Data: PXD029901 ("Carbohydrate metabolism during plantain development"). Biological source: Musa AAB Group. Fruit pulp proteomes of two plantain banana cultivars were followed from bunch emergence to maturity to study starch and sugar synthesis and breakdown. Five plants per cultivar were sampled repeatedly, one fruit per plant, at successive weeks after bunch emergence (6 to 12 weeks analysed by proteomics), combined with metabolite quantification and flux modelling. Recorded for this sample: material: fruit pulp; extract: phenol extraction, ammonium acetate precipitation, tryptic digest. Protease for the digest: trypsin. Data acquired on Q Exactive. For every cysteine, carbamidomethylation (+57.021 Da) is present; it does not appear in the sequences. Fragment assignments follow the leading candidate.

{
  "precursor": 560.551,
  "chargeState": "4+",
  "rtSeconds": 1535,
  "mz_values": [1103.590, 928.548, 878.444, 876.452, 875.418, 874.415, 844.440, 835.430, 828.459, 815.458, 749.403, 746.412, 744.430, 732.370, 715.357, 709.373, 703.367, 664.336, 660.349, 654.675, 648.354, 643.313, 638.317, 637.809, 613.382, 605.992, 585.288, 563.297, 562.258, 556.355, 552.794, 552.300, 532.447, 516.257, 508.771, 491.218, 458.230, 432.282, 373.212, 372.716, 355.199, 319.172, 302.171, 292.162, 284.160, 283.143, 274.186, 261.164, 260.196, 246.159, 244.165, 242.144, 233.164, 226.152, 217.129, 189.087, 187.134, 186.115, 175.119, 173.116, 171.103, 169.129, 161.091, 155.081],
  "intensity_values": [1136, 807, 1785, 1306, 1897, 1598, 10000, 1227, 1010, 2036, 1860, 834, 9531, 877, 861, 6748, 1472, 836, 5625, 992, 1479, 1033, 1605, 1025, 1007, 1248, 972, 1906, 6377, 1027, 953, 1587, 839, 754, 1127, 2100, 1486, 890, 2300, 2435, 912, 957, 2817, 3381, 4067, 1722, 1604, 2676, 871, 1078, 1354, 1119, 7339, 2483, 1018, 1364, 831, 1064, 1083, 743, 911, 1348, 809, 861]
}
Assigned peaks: a2 = 233.164 | y2 = 260.196 | internal PKE = 355.199 | y4 = 432.282 | y10++ = 552.300 | y15+++ = 563.297 | internal PKEET = 585.288 | y16+++ = 605.992 | y6 = 648.354 | y17+++ = 660.349 | y18+++ = 709.373 | y7-NH3 = 732.370 | y7 = 749.403 | y15-H2O++ = 835.430 | y15++ = 844.440 | y8 = 878.444 | y10 = 1103.590
Top candidate: LFYKPKEETPKETSEATLK, probability 99%
Modified residues: none
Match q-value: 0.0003
Protein: Alpha-1,4 glucan phosphorylase (GSMUA_145150.1, A0A804IYT3)
Position in protein: 504-522